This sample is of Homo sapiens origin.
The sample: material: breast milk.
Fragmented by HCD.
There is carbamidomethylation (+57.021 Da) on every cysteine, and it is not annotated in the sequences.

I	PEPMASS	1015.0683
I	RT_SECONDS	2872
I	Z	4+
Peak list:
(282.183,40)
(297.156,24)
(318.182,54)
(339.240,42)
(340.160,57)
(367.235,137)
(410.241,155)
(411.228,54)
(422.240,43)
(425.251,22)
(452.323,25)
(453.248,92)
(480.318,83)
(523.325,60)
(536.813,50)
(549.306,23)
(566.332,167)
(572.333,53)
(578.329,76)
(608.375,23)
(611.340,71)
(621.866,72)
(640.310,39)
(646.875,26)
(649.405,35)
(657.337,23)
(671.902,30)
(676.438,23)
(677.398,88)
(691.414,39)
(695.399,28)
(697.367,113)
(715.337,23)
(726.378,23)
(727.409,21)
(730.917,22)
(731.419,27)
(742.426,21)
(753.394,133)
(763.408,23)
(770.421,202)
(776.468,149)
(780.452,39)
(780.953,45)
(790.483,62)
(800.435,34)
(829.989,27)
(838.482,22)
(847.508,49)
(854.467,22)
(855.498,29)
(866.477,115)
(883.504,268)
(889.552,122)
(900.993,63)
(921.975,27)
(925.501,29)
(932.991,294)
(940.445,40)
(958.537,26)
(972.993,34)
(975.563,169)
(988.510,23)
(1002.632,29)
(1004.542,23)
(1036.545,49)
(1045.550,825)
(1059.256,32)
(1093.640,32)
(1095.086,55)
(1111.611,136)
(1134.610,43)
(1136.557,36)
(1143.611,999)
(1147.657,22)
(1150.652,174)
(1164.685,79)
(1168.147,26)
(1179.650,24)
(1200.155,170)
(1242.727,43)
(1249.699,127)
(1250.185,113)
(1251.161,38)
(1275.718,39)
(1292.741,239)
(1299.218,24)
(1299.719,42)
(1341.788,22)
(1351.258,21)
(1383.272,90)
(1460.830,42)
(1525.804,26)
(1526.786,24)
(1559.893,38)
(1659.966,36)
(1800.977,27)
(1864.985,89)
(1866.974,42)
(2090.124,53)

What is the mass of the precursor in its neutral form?
That works out to 4056.244 Da: (m/z − 1.00728) × 4.

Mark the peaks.
y3 +YTK 411.228; y5 +TV 611.340; y6 +D 726.378; y7 +K 854.467; y8 +A 925.501; y10 +PK 1150.652; y11 +V 1249.699; y13 +M(ox)E 1525.804; y13++ 763.408; y16 +PEI 1864.985; y16++ 932.991; y18 +PQ 2090.124; y18++ 1045.550; y18+++ 697.367; y19++ +V 1095.086; y20++ +P 1143.611; y21++ +L 1200.155; y21+++ 800.435; y23++ +VV 1299.218; y23+++ 866.477; y25++ +PA 1383.272; b3 +GFL 318.182; b6 +PQN 657.337; b7 +I 770.421; b8 +L 883.504; b10 +PL 1093.640; b11 +A 1164.685; b12 +Q 1292.741; b14 +PA 1460.830; b15 +V 1559.893; y16-CH4SO 1800.977; y16-CH4SO++ 900.993; y17-NH3++ 988.510; y18-H2O++ 1036.545; y20-CH4SO++ 1111.611; y20-H2O++ 1134.610; y21-CH4SO++ 1168.147; b6-NH3 640.310; b7-NH3 753.394; b11-NH3 1147.657; b12-NH3 1275.718; a7 742.426; internal PLA 282.183; internal AQP 297.156; internal PQN 340.160; internal PAVV 367.235; internal PLAQ 410.241; internal PVPQ 422.240; internal LPQN 453.248; internal PAVVL 480.318; internal PQNIL 566.332; internal PLAQPA 578.329; internal PEIM(ox)EV 715.337; y23++ M+1 1299.719

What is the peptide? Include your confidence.
GFLPQNILPLAQPAVVLPVPQPEIM(ox)EVPKAKDTVYTK
Confidence: confident, 99%

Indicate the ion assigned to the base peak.
m/z 1143.611 represents y20++, namely the last 20 residues (PVPQPEIMEVPKAKDTVYTK), charge 2+.

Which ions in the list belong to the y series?
y3, y5, y6, y7, y8, y10, y11, y13, y16, y18, y19, y20, y21, y23 and y25.

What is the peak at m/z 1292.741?
The identity of the m/z 1292.741 peak is b12: the first 12 residues (GFLPQNILPLAQ), charge 1+.

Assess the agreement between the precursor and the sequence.
The m/z should be 1015.0666 in theory, so the error is +1.7 ppm.